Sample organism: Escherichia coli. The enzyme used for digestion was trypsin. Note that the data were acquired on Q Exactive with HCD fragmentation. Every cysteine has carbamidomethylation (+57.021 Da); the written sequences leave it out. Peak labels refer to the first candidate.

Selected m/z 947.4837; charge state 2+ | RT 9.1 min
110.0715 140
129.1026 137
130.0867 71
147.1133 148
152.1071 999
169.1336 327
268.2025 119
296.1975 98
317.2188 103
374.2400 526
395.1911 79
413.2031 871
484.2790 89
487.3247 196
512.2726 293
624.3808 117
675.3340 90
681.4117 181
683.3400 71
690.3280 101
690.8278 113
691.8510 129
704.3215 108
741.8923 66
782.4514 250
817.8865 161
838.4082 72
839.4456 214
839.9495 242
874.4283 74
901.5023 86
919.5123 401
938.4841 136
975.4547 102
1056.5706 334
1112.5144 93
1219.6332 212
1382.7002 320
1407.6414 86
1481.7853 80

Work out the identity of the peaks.
imm(H)	110.0715
y1-H2O	129.1026
y1-NH3	130.0867
y1	147.1133
int. K[+68.0262]V-CO	268.2025
int. K[+68.0262]V	296.1975
y3	317.2188
y4	374.2400
b3-H2O	395.1911
b3	413.2031
a4	484.2790
y5	487.3247
b4	512.2726
y6	624.3808
b5	675.3340
y7	681.4117
y12-NH3 2+	683.3400
y12 2+	691.8510
b11 2+	704.3215
y8	782.4514
b14 2+	817.8865
b6	838.4082
y14 2+	839.4456
y14 2+ iso1	839.9495
b15 2+	874.4283
y9-H2O	901.5023
y9	919.5123
prec-H2O 2+	938.4841
b7	975.4547
y10	1056.5706
b8	1112.5144
y11	1219.6332
y12	1382.7002
b11	1407.6414

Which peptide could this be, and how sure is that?
TDK[+68.0262]VYYHHTGHIGGIK
Posterior probability: 99%
Close rivals: none found

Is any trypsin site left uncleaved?
None present.

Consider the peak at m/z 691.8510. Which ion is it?
mz=691.8510; ion=y12 2+; description=the last 12 residues (YYHHTGHIGGIK), charge 2+

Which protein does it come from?
Large ribosomal subunit protein uL13 (rplM, P0AA12), residues 70 to 85.